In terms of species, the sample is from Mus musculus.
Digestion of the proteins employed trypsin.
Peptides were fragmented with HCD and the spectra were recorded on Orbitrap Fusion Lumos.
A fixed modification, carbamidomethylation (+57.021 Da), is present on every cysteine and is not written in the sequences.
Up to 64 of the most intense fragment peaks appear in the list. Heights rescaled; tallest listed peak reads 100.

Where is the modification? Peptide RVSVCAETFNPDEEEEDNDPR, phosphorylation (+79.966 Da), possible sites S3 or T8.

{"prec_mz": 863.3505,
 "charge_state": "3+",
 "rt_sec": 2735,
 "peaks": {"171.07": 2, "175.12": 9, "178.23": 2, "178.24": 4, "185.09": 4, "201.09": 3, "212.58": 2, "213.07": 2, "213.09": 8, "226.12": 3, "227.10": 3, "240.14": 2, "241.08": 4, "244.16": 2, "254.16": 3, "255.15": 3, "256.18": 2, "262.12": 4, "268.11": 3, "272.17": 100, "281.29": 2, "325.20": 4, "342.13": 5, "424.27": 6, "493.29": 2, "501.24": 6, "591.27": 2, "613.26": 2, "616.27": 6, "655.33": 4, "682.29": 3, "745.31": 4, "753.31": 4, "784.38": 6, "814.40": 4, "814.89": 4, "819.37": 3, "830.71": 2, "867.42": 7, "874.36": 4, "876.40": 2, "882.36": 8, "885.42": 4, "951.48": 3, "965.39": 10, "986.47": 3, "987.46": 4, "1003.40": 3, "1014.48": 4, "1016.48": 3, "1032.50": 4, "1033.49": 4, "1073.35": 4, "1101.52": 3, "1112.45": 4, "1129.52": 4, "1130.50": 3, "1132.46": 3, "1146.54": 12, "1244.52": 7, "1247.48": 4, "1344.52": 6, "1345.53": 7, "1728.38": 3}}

The position is S3, as in RVS[Phospho]VCAETFNPDEEEEDNDPR. b6 at 753.31 and b7 at 882.36: consistent with S3, not with T8.

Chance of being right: 0.99
Assigned peaks: 272.17 y2; 1146.54 b10-H3PO4; 965.39 b8-H2O; 175.12 y1; 213.09 PD internal; 882.36 b7; 1244.52 b10; 1345.53 y11 M+1; 1344.52 y11; 784.38 b7-H3PO4; 501.24 y4; 424.27 b4-H3PO4; 616.27 y5; 342.13 PDE internal; 745.31 y6; 885.42 b8-H3PO4; 262.12 FN internal; 1032.50 b9-H3PO4; 185.09 PD-CO internal; 753.31 b6; 874.36 y7; 655.33 b6-H3PO4; 325.20 b3-H3PO4; 201.09 AE internal; 255.15 y2-NH3; 1003.40 y8; 254.16 y2-H2O; 256.18 b2